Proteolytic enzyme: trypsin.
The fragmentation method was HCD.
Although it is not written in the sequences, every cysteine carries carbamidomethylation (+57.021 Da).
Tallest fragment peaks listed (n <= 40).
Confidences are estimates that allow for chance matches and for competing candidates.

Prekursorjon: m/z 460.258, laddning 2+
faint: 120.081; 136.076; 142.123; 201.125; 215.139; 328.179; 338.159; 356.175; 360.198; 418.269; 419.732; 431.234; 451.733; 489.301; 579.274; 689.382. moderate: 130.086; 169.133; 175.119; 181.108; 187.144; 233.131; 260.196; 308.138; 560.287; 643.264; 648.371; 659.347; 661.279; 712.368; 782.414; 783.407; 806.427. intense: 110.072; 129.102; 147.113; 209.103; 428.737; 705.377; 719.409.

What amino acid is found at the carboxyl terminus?
That is lysine (K).

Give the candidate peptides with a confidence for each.
1) LTSETQLK [0.99]

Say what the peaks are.
129.10 y1-H2O | 130.09 y1-NH3 | 147.11 y1 | 187.14 a2 | 215.14 b2 | 260.20 y2 | 489.30 y4 | 705.38 y6 | 806.43 y7

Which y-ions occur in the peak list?
y1, y2, y4, y6 and y7.

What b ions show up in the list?
b2.

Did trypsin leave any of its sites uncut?
It has none.